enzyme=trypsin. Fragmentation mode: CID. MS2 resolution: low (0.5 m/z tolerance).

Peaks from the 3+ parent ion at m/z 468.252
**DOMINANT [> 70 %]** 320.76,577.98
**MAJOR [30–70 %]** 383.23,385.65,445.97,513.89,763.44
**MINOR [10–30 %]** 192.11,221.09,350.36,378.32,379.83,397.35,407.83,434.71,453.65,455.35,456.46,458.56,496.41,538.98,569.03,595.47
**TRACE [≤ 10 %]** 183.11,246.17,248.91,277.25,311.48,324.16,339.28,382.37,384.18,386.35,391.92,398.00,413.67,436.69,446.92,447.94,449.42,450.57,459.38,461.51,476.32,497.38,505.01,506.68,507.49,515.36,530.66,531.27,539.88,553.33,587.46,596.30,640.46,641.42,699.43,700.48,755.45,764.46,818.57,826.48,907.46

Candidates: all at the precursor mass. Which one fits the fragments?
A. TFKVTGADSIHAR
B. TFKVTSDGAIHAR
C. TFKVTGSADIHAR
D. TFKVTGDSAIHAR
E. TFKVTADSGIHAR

Pick E, TFKVTADSGIHAR. Matching b and y ions: 12 for A, 11 for B, 12 for C, 12 for D and 19 for E.

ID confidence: high, 99%
What each peak is: 192.11 is y3++, 221.09 is a2, 246.17 is y2, 248.91 is y4++ or b2, 277.25 is y5++, 320.76 is y6++, 378.32 is y7++, 382.37 is b7++, 383.23 is y3, 384.18 is y3 isotope, 385.65 is y11+++, 413.67 is y8++, 434.71 is y12+++, 455.35 is y9-H2O++, 476.32 is b4, 496.41 is y4, 497.38 is y4 isotope, 505.01 is y10-H2O++, 513.89 is y10++, 553.33 is y5, 569.03 is y11-H2O++, 577.98 is y11++, 640.46 is y6, 641.42 is y6 isotope, 755.45 is y7, 763.44 is b7, 764.46 is b7 isotope, 826.48 is y8, 907.46 is b9